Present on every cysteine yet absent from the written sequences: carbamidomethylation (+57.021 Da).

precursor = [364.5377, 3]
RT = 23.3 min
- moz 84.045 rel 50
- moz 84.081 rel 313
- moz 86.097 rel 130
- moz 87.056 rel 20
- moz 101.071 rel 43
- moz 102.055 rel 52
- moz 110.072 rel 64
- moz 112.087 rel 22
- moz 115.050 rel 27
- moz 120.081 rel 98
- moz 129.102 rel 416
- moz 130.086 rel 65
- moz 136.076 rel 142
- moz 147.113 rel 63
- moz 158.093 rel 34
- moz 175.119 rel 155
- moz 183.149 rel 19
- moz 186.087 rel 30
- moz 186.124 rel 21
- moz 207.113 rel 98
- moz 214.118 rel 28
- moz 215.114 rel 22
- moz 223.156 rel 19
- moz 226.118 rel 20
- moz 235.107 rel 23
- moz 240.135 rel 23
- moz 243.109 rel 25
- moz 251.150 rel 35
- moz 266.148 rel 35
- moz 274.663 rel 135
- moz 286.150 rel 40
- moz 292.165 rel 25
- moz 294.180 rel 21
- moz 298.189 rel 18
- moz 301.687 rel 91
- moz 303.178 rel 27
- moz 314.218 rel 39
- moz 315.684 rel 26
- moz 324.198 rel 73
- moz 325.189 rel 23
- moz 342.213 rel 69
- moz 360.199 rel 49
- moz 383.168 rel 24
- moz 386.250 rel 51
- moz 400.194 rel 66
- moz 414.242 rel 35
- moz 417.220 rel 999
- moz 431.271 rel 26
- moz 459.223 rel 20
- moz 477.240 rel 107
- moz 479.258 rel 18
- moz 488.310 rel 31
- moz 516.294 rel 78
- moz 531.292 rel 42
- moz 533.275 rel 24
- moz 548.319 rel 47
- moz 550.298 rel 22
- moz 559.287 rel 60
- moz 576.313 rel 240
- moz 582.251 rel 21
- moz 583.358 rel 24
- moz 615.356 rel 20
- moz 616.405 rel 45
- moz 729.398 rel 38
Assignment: AYKNVVGGQR
Conf.: 0.99
PTMs: none
Chemical formula: C47H78N16O14
Share of listed intensity explained: 61%
Backbone bonds with an ion: 8 of 9
Source protein: 14-3-3 protein sigma (SFN, P31947)
Taxon: Homo sapiens
Specificity: one end was not made by the enzyme
Peak labels: {"417.220": "y4+", "84.081": "Imm-K-NH3", "576.313": "b5+", "175.119": "y1+", "136.076": "Imm-Y", "477.240": "b4+", "207.113": "a2+", "516.294": "y5+", "342.213": "internal-KNV", "400.194": "y4-NH3+", "559.287": "b5-NH3+", "84.045": "Imm-Q-NH3", "360.199": "y3+", "548.319": "a5+", "101.071": "Imm-Q", "286.150": "y2-NH3+", "729.398": "y7+", "158.093": "y1-NH3+", "186.087": "internal-GQ", "214.118": "internal-NV", "303.178": "y2+", "115.050": "internal-GG", "292.165": "internal-YK", "243.109": "internal-GGQ", "235.107": "b2+", "112.087": "Imm-R-NH3", "186.124": "internal-NV-CO", "87.056": "Imm-N", "615.356": "y6+"}

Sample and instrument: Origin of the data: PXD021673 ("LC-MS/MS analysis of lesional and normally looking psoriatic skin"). In terms of species, the sample is from Homo sapiens. Sample conditions: material: healthy skin; clinical group: healthy volunteer. The digest was prepared with trypsin. How were the spectra acquired? On Q Exactive, using HCD.